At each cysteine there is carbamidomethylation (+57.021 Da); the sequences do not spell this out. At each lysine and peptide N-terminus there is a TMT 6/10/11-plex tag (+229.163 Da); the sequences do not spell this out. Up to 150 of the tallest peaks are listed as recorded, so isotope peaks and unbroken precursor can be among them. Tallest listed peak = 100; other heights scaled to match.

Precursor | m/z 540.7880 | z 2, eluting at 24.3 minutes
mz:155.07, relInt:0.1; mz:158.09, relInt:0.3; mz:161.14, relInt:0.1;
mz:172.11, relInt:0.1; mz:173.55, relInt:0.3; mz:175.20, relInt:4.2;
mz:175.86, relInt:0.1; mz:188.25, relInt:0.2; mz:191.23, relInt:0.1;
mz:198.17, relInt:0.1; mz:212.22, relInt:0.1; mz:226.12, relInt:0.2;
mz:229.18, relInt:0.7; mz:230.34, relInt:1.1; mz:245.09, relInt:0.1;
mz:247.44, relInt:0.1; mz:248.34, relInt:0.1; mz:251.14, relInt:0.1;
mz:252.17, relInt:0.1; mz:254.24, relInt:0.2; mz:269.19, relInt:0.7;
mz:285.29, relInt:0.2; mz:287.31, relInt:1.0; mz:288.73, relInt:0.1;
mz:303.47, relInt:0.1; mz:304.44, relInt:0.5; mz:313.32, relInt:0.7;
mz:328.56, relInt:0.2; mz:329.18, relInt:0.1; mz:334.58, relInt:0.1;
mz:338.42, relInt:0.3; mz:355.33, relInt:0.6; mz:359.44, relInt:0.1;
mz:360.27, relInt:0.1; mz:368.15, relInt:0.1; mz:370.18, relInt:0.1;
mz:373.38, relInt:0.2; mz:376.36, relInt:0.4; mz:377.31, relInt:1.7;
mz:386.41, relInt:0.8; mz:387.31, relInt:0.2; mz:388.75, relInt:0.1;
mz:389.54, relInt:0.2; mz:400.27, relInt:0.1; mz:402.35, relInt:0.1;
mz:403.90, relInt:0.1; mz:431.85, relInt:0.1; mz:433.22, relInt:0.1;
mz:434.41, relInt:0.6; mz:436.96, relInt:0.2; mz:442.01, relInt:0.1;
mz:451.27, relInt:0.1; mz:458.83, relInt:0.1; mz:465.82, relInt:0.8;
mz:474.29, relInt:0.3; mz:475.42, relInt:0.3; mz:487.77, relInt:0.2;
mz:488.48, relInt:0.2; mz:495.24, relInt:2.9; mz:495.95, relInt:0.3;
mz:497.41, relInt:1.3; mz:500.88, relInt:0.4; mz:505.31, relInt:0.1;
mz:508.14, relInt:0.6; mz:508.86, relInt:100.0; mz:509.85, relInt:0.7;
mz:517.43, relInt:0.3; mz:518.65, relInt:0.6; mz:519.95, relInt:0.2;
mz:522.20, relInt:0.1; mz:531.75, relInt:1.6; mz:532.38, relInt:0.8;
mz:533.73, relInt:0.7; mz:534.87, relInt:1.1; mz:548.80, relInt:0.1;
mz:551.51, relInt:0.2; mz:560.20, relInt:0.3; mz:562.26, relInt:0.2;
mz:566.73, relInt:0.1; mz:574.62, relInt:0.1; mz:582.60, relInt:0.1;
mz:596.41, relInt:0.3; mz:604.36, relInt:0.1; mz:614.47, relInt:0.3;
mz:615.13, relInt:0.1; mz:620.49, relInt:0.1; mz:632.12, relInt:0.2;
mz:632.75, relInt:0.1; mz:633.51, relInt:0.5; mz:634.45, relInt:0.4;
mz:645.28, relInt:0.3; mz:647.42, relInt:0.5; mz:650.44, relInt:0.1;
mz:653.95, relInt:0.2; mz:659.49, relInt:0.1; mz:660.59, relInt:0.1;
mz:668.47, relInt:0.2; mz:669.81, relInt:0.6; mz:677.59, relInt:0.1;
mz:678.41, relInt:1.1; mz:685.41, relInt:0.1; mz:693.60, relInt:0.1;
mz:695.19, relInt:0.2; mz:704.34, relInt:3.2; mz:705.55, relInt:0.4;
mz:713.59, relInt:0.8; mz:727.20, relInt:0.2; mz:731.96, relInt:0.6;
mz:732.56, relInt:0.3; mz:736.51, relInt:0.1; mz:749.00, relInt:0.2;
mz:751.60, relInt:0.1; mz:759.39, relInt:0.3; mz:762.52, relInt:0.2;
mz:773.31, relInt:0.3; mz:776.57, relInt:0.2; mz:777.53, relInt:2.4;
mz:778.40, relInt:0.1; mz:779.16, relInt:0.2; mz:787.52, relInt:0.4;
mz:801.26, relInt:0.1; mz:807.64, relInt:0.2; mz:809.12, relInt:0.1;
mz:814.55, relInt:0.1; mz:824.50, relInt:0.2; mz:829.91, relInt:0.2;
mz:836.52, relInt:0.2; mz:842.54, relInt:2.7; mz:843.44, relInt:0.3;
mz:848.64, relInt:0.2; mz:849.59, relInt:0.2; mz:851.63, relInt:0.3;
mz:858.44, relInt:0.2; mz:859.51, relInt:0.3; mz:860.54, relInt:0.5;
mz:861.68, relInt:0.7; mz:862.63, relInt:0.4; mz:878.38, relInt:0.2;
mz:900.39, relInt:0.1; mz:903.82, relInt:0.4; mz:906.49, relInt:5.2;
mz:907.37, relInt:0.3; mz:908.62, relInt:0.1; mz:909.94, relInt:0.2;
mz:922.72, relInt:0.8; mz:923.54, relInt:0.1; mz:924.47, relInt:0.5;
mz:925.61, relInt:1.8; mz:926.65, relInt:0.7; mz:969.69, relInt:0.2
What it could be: {"M(ox)GPFVER": "90%"}
Elemental formula: C45[13C]4H78N11[15N]O13S; Matched intensity: 9%; Cleavages seen: 3 of 6; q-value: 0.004; From protein: EH domain-containing protein 2 (Ehd2, Q8BH64); Order not shown by the fragments: G2-V5
Peak labels: 906.49 is b(6) | 175.20 is y(1) | 704.34 is y(6) | 777.53 is b(5) | 907.37 is b(6) isotope | 778.40 is b(5) isotope

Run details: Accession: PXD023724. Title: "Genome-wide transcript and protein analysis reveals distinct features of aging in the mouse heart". Organism of origin: Mus musculus. Sample conditions: strain: Diversity Outbred; material: heart; mixed in run: 10 mice of ages 6, 12 and 18 months, both sexes. The protein sample was treated with trypsin for digestion. Instrument used: Orbitrap Fusion. Fragmentation used: CID. MS2 resolution: low (0.5 m/z tolerance).